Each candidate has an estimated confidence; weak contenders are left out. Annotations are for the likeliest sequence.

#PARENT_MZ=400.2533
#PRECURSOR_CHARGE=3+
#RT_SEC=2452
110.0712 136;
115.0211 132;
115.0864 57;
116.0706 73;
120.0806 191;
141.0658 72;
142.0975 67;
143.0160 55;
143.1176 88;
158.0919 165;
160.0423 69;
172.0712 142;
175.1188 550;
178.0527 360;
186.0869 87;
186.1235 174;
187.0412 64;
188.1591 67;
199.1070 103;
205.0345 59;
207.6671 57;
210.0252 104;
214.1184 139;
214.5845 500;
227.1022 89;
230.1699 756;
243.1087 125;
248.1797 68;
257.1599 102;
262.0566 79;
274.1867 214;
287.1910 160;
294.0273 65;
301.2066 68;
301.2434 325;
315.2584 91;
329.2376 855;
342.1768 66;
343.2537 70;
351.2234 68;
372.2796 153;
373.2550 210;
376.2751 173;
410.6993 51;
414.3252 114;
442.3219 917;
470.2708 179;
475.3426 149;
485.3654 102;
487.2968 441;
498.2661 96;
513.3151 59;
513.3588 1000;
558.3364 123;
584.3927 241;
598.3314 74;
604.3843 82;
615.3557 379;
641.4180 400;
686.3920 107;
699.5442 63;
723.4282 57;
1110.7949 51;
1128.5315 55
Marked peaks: 513.3588 (b3), 442.3219 (b2), 329.2376 (b1), 230.1699 (cleaved tag), 175.1188 (y1), 487.2968 (y4), 641.4180 (b5), 615.3557 (y6), 301.2434 (a1), 584.3927 (b4), 274.1867 (y2), 373.2550 (y3), 470.2708 (y4-NH3), 186.1235 (internal NV-CO), 158.0919 (y1-NH3), 214.1184 (internal NV), 243.1087 (internal GAN), 558.3364 (y5), 414.3252 (a2), 686.3920 (y7), 257.1599 (y2-NH3), 485.3654 (a3), 186.0869 (internal AN), 598.3314 (y6-NH3), 342.1768 (internal GANV)
What it could be:
1. (tmt)-VIAAGANVVR (confidence 99%)
Theoretical neutral mass: 1197.7396 Da
Share of listed intensity explained: 65%
Measured neutral mass: 1197.738 Da
Residues whose order the peaks leave open: none

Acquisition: Proteolysis was carried out with trypsin.